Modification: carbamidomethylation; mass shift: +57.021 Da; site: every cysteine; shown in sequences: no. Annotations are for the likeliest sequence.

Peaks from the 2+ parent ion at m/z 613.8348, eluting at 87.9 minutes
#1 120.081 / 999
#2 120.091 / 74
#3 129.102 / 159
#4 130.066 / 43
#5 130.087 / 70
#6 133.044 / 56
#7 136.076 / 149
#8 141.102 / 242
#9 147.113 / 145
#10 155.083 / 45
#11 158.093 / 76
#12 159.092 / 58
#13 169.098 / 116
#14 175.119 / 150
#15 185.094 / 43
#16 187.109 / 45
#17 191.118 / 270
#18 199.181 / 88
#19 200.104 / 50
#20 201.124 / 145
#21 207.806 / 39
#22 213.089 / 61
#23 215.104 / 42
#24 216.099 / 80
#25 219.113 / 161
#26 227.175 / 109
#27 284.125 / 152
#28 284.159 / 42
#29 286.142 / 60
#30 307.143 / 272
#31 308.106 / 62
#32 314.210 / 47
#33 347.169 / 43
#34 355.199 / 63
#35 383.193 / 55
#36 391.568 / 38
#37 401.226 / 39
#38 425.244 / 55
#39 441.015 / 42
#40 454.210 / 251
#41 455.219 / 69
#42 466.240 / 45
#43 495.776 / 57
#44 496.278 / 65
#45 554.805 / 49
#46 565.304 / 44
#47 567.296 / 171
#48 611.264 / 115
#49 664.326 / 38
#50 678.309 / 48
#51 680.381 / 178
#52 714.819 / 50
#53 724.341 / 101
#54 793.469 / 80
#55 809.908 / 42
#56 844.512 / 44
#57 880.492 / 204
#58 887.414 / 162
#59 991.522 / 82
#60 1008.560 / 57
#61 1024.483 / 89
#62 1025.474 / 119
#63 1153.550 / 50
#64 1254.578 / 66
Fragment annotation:
y1 +K	147.113
y2 +C	307.143
y3 +F	454.210
y4 +L	567.296
y5 +L	680.381
y6 +L	793.469
y7 +S	880.492
y8 +Q	1008.560
b2 +FA	219.113
b3 +Q	347.169
y1-H2O	129.102
y1-NH3	130.087
y8-NH3	991.522
y8-H2O++	495.776
a2	191.118
internal-LL-CO	199.181
internal-AQ	200.104
internal-SL	201.124
internal-QS	216.099
internal-LL	227.175
internal-FC	308.106
imm(F)	120.081
imm(C(cam))	133.044
y8-H2O++ isotope	496.278
Plausible peptides:
#1 FAQSLLLFCK (very strong)
PTMs: only the fixed ones | Elemental formula: C58H91N13O14S | Monoisotopic mass: 1225.6529 Da | Mass error: +1.7 ppm

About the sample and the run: Digestion protease: trypsin. Instrument | Q Exactive HF.